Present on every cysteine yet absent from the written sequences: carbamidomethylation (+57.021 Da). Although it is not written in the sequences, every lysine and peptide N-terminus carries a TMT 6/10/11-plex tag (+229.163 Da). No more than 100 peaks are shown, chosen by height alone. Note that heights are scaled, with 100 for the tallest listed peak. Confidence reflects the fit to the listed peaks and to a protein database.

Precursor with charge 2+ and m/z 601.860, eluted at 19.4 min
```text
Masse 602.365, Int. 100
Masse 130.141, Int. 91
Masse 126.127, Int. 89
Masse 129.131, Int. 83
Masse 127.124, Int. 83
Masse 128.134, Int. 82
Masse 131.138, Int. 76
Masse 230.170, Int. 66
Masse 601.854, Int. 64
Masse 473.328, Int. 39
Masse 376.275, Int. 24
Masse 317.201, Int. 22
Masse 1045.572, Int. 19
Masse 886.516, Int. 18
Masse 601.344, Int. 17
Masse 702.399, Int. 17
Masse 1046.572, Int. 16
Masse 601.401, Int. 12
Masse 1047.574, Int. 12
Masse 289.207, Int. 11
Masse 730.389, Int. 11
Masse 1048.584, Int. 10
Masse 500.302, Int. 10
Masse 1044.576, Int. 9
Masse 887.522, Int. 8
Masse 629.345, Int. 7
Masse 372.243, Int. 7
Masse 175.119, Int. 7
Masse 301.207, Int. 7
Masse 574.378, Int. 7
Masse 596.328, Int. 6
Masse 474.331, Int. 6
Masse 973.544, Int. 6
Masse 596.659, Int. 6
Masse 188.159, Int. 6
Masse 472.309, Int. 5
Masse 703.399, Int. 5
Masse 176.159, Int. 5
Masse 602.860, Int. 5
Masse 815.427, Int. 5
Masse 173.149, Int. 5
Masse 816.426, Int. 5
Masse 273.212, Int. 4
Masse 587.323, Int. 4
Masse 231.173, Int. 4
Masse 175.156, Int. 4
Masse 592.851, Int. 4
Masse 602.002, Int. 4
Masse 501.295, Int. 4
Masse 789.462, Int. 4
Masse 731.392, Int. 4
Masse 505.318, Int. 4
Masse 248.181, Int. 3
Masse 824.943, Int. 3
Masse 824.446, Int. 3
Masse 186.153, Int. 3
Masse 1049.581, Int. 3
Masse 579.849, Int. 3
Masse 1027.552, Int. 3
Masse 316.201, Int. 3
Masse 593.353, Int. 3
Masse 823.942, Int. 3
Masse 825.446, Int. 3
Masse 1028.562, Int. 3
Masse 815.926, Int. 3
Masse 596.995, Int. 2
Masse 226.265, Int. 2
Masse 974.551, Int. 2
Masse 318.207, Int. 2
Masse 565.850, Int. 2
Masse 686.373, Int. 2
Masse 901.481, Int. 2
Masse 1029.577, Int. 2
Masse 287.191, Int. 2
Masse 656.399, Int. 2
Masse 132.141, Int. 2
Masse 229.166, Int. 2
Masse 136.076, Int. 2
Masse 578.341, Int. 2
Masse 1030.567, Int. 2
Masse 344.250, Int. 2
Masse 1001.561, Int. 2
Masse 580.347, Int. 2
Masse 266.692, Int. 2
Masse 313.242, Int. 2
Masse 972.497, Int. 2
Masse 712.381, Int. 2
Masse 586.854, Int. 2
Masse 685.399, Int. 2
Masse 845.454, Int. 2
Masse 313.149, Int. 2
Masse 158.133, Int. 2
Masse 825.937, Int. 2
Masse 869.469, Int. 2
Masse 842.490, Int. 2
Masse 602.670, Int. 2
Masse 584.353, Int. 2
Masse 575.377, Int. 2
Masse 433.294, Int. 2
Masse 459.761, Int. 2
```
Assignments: 376.275 -> y1 +K | 473.328 -> y2 +P | 574.378 -> y3 +T | 789.462 -> y5 +SQ | 886.516 -> y6 +P | 317.201 -> b1 +S | 501.295 -> b3 +PS | 629.345 -> b4 +Q | 730.389 -> b5 +T | 685.399 -> y4-NH3 | 712.381 -> b5-H2O | 289.207 -> a1 | 702.399 -> a5 | 592.851 -> prec-H2O^2 | 313.149 -> int(PSQ) | 230.170 -> tag ion | 126.127 -> reporter ion | 127.124 -> reporter ion | 128.134 -> reporter ion | 129.131 -> reporter ion | 130.141 -> reporter ion | 131.138 -> reporter ion | 132.141 -> reporter ion M+1 | 231.173 -> tag ion M+1 | 318.207 -> b1 M+1 | 474.331 -> y2 M+1 | 575.377 -> y3 M+1 | 593.353 -> prec-H2O^2 M+1 | 703.399 -> a5 M+1 | 731.392 -> b5 M+1 | 887.522 -> y6 M+1
Sequences that fit:
1) SPSQTPK: very likely, 95%
PTMs: only the fixed ones | Chemical formula: C47[13C]8H93N11[15N]2O16 | Monoisotopic mass: 1201.7072 Da | Share of listed intensity explained: 63% | Taxon: Homo sapiens | Observed mass: 1201.705 Da

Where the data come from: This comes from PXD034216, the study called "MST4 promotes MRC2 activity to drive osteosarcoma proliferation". This sample is of Homo sapiens origin. Cell pellets lysed in SDT buffer, FASP trypsin digestion, TMT 6-plex labelling, high-pH reverse-phase fractionation, nanoLC C18 separation, Orbitrap data-dependent top10 HCD acquisition in positive mode. Conditions of this sample: strain: SaOS-2; material: osteosarcoma cells; tmt mix: MST4 overexpression and empty vector control, three replicates each. Peptides were generated by digestion with trypsin. These are HCD spectra acquired on Orbitrap Fusion.